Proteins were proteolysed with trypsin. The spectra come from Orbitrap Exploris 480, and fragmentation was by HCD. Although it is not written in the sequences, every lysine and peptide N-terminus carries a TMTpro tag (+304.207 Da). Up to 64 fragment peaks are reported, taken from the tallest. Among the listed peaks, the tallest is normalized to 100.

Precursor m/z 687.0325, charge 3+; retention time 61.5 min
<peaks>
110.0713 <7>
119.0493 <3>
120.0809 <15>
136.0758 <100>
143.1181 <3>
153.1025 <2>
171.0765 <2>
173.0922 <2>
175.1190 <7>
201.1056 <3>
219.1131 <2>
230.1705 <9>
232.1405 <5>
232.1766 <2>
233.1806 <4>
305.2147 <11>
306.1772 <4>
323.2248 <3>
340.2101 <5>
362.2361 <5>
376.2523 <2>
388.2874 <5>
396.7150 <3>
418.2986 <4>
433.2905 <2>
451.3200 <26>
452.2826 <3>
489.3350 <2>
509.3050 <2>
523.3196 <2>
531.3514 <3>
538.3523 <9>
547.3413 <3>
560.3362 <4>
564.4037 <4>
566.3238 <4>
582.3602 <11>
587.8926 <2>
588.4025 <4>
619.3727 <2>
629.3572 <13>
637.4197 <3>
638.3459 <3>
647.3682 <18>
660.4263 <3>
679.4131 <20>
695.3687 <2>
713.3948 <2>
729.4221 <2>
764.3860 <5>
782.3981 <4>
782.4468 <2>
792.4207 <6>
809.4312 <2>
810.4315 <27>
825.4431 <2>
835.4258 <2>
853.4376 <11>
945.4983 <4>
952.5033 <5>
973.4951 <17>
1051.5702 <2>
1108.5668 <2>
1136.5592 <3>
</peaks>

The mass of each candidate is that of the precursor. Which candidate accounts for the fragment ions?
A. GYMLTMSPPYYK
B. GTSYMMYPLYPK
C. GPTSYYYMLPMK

The answer is C, GPTSYYYMLPMK. Number of matched b and y ions: 2 for A, 2 for B and 10 for C.

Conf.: high
Marked peaks: imm(Y) at 136.0758 | intact tag at 305.2147 | y3++ at 340.2101 | b1 at 362.2361 | y1 at 451.3200 | b3 at 560.3362 | y2 at 582.3602 | a4 at 619.3727 | b4-H2O at 629.3572 | b4 at 647.3682 | y3 at 679.4131 | b5-H2O at 792.4207 | b5 at 810.4315 | a6 at 945.4983 | b6 at 973.4951 | a7 at 1108.5668 | b7 at 1136.5592